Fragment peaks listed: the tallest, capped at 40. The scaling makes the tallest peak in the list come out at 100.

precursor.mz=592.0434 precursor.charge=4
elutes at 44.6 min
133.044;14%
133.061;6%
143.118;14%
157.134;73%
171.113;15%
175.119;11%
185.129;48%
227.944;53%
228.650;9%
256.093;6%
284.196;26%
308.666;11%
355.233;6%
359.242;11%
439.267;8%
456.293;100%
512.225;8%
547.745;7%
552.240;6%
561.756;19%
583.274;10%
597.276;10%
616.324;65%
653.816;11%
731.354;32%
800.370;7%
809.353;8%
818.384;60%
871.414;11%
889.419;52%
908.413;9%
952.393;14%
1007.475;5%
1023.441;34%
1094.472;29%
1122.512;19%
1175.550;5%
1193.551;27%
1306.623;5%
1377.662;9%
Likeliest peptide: AIVAGDEVAHEVDAVASDC[Carbamidomethyl]PALR, probability 0.99
Modifications: carbamidomethylation on C19 | Calculated mass: 2364.1380 Da | Explained intensity: 69% | Bonds covered: 12 of 22 | From protein: medium-chain acyl-CoA ligase (ACSM2A, A0A0P6J0N2) | Organism: Heterocephalus glaber | Neutral mass: 2364.144 Da | Residues whose order the peaks leave open: A1-I2, G5-D13, A21-L22
Assignments: 175.119 = y1; 359.242 = y3; 456.293 = y4; 228.650 = y4²⁺; 616.324 = y5; 308.666 = y5²⁺; 731.354 = y6; 818.384 = y7; 889.419 = y8; 185.129 = b2; 284.196 = b3; 355.233 = b4; 1306.623 = b13; 653.816 = b13²⁺; 1377.662 = b14; 439.267 = y4-NH3; 800.370 = y7-H2O; 871.414 = y8-H2O; 157.134 = a2; 143.118 = VA-CO internal; 171.113 = VA internal; 133.044 = C(cam) immonium

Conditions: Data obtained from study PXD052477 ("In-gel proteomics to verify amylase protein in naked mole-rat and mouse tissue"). Organisms in this study: Mus musculus and Heterocephalus glaber. The sample: extract: in-gel tryptic digest. Protease used: trypsin. Instrument = Orbitrap Exploris 480; fragmentation = HCD.